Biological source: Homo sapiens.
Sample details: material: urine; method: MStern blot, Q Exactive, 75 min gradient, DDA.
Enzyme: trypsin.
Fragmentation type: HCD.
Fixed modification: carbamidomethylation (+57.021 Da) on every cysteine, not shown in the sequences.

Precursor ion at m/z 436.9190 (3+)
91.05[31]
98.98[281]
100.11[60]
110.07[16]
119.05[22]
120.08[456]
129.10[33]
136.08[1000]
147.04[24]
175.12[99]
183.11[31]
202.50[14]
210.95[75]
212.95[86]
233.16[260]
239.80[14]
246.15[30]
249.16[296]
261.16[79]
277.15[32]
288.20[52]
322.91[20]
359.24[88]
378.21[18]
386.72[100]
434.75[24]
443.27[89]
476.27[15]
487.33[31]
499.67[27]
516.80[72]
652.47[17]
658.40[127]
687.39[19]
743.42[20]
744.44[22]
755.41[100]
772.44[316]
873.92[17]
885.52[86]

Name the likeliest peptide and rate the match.
YLFLNGNKLAR, probability 0.99

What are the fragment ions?
| m/z | ion |
|---|---|
| 120.08 | F immonium |
| 136.08 | Y immonium |
| 175.12 | y1 |
| 233.16 | int. LF-CO |
| 246.15 | y2 |
| 249.16 | a2 |
| 261.16 | int. LF |
| 277.15 | b2 |
| 359.24 | y3 |
| 378.21 | y7-NH3(2+) |
| 386.72 | y7(2+) |
| 434.75 | y8-NH3(2+) |
| 443.27 | y8(2+) |
| 487.33 | y4 |
| 516.80 | y9(2+) |
| 658.40 | y6 |
| 755.41 | y7-NH3 |
| 772.44 | y7 |
| 885.52 | y8 |

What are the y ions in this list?
y1, y2, y3, y4, y6, y7, y8 and y9.